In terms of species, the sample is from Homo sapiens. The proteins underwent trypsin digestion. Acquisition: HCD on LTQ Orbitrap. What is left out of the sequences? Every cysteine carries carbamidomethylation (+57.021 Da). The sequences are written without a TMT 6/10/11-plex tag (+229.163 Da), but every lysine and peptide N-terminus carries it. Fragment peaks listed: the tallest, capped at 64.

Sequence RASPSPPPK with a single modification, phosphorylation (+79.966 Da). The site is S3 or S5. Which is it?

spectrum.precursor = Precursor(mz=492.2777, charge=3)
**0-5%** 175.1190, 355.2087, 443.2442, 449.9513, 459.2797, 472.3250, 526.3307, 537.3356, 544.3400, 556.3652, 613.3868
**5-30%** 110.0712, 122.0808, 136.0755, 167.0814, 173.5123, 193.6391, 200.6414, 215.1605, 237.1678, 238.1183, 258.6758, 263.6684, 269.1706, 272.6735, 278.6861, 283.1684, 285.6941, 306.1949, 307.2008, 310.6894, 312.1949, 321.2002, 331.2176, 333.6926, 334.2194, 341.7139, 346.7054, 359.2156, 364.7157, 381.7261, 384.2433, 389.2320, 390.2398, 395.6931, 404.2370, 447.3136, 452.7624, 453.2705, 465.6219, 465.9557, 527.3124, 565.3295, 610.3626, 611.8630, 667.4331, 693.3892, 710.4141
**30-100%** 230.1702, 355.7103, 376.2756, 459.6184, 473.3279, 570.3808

The modification is assigned to S5: RASPS[+79.9663]PPPK. S5 accounts for b3^2+ at 272.6735, b4^2+ at 321.2002 and b3 at 544.3400, which S3 cannot do.

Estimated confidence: almost certain
Fragment ions:
376.2756  y1
473.3279  y2
237.1678  y2^2+
570.3808  y3
285.6941  y3^2+
667.4331  y4
334.2194  y4^2+
193.6391  b1^2+
544.3400  b3
272.6735  b3^2+
321.2002  b4^2+
526.3307  b3-H2O
527.3124  b3-NH3
263.6684  b3-H2O^2+
312.1949  b4-H2O^2+
710.4141  b5-H3PO4
355.7103  b5-H3PO4^2+
395.6931  b5-H2O^2+
404.2370  b6-H3PO4^2+
452.7624  b7-H3PO4^2+
459.6184  precursor-H3PO4^3+
230.1702  whole tag